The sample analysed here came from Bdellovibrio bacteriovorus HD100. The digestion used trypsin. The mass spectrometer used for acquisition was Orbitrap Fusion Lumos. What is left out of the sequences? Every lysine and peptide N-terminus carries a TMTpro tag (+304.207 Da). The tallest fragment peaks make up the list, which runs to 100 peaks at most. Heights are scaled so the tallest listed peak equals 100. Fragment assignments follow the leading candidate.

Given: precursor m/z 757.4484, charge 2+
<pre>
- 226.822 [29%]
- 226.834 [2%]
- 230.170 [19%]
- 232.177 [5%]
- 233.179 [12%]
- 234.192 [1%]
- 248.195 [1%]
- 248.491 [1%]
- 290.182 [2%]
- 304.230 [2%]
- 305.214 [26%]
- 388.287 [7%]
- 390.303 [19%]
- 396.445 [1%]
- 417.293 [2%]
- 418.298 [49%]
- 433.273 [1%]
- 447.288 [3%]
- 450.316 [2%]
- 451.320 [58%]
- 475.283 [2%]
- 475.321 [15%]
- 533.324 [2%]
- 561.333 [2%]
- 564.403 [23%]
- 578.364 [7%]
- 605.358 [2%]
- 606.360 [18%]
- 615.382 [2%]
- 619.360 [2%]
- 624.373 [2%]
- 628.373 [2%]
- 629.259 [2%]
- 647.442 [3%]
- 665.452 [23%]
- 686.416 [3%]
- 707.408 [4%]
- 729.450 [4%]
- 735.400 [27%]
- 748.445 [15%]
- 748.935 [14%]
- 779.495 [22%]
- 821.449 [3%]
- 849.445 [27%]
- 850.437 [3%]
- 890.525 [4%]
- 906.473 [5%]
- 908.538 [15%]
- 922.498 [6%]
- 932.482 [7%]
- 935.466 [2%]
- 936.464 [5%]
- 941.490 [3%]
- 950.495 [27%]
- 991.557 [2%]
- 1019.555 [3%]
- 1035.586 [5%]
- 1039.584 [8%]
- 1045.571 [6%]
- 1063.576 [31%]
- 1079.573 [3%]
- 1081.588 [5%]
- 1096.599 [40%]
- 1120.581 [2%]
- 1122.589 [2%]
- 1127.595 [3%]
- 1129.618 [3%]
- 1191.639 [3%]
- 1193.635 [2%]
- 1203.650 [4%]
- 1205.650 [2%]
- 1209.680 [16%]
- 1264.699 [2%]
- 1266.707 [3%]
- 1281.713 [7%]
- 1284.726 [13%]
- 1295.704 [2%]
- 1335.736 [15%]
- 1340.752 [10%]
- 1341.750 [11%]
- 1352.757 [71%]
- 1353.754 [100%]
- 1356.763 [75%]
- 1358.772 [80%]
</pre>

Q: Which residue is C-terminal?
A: Residue: lysine (K).

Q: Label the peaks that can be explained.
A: 451.320 -> y1, 418.298 -> b1, 1096.599 -> y7, 1063.576 -> b7, 735.400 -> b4, 950.495 -> b6, 849.445 -> b5, 305.214 -> whole tag, 665.452 -> y3, 564.403 -> y2, 779.495 -> y4, 390.303 -> a1, 606.360 -> b3, 475.321 -> b2, 908.538 -> y5, 748.445 -> p-H2O++, 748.935 -> p-NH3++, 1039.584 -> y6, 578.364 -> a3, 932.482 -> b6-H2O, 922.498 -> a6, 1045.571 -> b7-H2O, 1035.586 -> a7, 707.408 -> a4, 890.525 -> y5-H2O, 821.449 -> a5, 647.442 -> y3-H2O, 1079.573 -> y7-NH3

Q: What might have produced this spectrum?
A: LGMENTLK (confidence 0.99)

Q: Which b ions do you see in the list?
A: b1, b2, b3, b4, b5, b6 and b7.

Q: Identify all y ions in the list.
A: y1, y2, y3, y4, y5, y6 and y7.

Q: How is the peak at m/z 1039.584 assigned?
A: For m/z 1039.584, the assignment is y6: the last 6 residues (MENTLK), charge 1+.